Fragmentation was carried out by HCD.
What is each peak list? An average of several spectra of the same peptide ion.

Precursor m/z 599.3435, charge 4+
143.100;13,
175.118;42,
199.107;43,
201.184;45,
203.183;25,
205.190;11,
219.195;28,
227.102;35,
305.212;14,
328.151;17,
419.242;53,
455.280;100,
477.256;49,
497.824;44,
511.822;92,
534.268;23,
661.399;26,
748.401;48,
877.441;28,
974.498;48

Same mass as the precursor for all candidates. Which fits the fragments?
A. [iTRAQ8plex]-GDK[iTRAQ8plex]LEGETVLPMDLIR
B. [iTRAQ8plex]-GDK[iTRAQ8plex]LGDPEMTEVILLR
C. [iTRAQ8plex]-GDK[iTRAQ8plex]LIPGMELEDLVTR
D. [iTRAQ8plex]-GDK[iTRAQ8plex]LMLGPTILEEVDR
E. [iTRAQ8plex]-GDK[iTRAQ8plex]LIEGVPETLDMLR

Option E. Matched b and y ions per candidate: 4 for A, 4 for B, 5 for C, 5 for D and 10 for E.

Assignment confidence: confident, 99%
Ion assignments: y1 = 175.118, internal-PE-CO = 199.107, internal-PE = 227.102, tag ion = 305.212, internal-PET = 328.151, y3 = 419.242, b3²⁺ = 455.280, b2 = 477.256, b4²⁺ = 511.822, y4 = 534.268, b7²⁺ = 661.399, y6 = 748.401, y7 = 877.441, y8 = 974.498